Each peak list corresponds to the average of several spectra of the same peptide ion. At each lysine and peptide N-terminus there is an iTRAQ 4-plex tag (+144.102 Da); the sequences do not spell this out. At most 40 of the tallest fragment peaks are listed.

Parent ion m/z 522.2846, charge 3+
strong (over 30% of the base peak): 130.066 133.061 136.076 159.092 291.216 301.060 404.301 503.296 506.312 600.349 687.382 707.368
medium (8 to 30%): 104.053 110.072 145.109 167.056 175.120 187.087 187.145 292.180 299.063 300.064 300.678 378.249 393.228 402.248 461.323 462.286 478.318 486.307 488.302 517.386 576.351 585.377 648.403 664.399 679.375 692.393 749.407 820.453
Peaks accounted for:
* 159.092 = imm. W
* 600.349 = y5
* 506.312 = b3
* 687.382 = y6
* 503.296 = y4
* 393.228 = b2
* 300.678 = y5(2+)
* 402.248 = y3
* 145.109 = cleaved tag
* 175.120 = y1
* 664.399 = a4
* 478.318 = a3
* 692.393 = b4
* 292.180 = b1
* 488.302 = b3-18
Putative peptide: FTLWWSPTINR
Estimated confidence: 99%
Modified residues: only the fixed ones | Cleavages seen: 9 of 10

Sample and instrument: In terms of species, the sample is from Plasmodium falciparum. Fragmentation method: HCD.